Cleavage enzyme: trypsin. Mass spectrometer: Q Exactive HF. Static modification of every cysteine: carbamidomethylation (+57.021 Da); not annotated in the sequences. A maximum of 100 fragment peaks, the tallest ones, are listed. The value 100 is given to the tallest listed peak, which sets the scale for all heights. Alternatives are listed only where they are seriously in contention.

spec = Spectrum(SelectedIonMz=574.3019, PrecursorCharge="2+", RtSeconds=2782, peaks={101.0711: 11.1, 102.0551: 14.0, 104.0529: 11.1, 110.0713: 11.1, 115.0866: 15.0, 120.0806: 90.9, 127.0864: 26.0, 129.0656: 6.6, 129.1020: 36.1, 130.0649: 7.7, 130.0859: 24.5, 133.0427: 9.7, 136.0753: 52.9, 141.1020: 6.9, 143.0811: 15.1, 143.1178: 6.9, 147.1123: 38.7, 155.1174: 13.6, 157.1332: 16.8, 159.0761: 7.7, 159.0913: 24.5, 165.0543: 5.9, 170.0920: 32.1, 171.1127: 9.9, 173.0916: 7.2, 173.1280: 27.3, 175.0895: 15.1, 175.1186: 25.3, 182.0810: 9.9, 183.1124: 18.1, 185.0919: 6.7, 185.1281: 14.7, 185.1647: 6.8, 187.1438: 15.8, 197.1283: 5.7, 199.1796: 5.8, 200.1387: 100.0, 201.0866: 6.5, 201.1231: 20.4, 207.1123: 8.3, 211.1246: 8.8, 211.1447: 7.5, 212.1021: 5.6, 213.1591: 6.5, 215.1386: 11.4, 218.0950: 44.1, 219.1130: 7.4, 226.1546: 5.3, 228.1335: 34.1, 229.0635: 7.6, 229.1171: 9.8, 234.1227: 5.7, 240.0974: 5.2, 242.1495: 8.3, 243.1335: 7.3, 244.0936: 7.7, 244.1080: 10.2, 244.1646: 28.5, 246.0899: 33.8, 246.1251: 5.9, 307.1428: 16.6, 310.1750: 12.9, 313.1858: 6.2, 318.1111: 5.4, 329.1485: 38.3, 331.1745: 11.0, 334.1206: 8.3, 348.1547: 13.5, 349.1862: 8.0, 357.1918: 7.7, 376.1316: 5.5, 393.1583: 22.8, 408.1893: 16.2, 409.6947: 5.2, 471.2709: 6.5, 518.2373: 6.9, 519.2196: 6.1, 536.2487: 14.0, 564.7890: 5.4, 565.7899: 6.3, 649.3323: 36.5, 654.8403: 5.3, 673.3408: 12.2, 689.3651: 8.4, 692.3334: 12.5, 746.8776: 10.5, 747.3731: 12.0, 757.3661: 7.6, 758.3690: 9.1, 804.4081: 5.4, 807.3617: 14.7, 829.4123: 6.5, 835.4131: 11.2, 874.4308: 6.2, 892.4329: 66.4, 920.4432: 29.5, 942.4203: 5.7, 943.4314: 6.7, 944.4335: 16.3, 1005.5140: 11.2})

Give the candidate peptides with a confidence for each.
AAIGWLQTCK
Match confidence: 99%

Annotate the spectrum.
Q immonium = 101.0711 | a2 = 115.0866 | y1-H2O = 129.1020 | y1-NH3 = 130.0859 | C(cam) immonium = 133.0427 | b2 = 143.0811 | y1 = 147.1123 | W immonium = 159.0913 | int(AIG) = 242.1495 | y2 = 307.1428 | b4 = 313.1858 | int(IGW) = 357.1918 | y3 = 408.1893 | y6-NH3(2+) = 409.6947 | y4-H2O = 518.2373 | y4-NH3 = 519.2196 | y4 = 536.2487 | prec-NH3(2+) = 565.7899 | y5 = 649.3323 | y6 = 835.4131 | y7 = 892.4329 | y8 = 1005.5140

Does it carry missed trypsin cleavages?
Count: 0.